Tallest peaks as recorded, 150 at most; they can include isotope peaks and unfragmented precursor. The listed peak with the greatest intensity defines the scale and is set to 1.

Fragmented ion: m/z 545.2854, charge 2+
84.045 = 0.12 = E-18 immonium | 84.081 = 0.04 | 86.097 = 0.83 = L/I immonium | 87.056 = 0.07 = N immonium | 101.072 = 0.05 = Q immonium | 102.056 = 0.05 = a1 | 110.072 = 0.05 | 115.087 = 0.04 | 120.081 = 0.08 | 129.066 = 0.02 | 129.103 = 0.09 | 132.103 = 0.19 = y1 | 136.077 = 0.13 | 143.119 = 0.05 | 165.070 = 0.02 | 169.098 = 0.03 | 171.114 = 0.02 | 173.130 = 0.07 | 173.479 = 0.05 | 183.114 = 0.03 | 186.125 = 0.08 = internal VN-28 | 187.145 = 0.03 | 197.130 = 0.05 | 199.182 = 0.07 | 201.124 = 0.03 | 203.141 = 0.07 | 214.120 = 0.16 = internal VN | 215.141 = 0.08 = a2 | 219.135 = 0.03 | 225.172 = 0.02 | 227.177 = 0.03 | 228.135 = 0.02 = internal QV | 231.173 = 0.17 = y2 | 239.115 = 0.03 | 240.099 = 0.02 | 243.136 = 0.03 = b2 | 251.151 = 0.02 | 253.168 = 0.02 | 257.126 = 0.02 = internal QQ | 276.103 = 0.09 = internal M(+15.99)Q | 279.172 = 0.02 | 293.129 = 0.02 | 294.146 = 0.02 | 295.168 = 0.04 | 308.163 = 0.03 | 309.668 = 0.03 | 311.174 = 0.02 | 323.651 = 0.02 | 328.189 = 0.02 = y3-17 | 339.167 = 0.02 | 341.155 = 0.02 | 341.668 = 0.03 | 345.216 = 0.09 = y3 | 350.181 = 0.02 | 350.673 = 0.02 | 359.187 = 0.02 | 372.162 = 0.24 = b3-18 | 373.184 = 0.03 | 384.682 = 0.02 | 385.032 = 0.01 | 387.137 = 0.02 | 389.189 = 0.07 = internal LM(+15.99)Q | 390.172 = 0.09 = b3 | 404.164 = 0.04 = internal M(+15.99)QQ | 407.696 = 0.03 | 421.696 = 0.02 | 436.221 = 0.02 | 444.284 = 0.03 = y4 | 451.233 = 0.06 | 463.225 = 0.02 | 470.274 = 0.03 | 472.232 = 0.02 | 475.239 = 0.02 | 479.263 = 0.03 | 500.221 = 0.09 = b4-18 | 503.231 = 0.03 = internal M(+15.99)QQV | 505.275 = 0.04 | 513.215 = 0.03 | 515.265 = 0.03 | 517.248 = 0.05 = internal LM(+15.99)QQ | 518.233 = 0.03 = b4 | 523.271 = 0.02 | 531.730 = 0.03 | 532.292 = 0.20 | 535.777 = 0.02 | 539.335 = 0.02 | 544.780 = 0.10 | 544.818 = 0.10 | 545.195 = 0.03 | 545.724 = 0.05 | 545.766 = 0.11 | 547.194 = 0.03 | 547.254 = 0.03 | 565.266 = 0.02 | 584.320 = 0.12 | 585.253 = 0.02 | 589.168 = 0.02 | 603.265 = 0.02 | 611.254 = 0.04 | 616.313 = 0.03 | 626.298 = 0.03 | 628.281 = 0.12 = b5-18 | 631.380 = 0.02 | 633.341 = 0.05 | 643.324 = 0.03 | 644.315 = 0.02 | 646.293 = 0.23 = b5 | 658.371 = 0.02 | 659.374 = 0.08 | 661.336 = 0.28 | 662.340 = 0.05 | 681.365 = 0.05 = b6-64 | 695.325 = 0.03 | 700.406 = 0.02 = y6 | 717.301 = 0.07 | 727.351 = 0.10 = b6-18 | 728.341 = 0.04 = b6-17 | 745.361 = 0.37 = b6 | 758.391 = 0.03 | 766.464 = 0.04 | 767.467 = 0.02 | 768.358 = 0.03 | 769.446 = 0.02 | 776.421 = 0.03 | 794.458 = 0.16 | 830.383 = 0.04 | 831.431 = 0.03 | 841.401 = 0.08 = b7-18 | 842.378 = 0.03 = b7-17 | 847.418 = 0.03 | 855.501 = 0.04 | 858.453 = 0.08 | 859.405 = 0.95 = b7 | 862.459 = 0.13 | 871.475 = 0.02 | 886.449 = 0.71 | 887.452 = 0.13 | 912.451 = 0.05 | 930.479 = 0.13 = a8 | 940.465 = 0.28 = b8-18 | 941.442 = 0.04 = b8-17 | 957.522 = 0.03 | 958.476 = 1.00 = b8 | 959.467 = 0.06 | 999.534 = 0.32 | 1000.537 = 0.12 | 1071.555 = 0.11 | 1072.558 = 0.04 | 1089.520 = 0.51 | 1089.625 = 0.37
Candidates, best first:
#1 ELM(+15.99)QQVNVL	99%
Modified residues: oxidation on M3
Formula: C46H80N12O16S
Monoisotopic mass: 1088.5536 Da
Mass error: +2.4 ppm
Share of listed intensity explained: 48%
Protein: Microtubule-associated protein RP/EB family member 1 (MAPRE1, Q15691)
Position in protein: 195-203
Taxon: Homo sapiens
Residues whose order the peaks leave open: E1-L2

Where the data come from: Organism: Homo sapiens. Sample details: run type: fraction series; strain: SK-N-MC expressing HLA-A*02:01; material: cells; health: Ewing sarcoma; treatment: untreated; extract: HLA class I peptides (bb7.2 immunoprecipitation); fraction: 3. Peptides analyzed as is, no protease digest. Instrument used: Orbitrap Fusion.